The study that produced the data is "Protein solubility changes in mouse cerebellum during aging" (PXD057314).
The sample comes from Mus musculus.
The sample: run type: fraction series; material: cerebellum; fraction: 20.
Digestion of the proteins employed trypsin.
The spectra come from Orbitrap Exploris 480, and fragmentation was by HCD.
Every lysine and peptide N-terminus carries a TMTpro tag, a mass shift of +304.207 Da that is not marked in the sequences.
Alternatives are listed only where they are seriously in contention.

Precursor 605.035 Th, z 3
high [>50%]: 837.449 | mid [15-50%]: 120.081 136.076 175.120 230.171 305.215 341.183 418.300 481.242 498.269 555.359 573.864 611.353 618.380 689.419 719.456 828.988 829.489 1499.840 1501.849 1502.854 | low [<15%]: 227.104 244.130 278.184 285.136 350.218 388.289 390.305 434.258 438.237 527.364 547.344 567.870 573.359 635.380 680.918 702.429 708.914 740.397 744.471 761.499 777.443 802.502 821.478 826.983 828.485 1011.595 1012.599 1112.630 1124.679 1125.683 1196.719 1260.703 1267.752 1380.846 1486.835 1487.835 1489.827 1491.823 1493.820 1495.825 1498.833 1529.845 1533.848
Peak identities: 136.08 [Imm-Y]; 175.12 [y1]; 305.22 [intact tag]; 434.26 [b1]; 547.34 [b2]; 618.38 [b3]; 689.42 [b4]; 744.47 [y4-NH3]; 761.50 [y4]; 802.50 [b5]; 1011.60 [y6]; 1124.68 [y7]; 1125.68 [y7 13C]
Candidate: ELAALYSPGKR
Certainty: 0.99
Modifications: only the fixed ones | Molecular formula: C70[13C]14H139N17[15N]4O22 | Calculated mass: 1812.0755 Da | Share of listed intensity explained: 22% | Backbone bonds with an ion: 7 of 10 | Order taken from the database: Y6-S7, P8-K10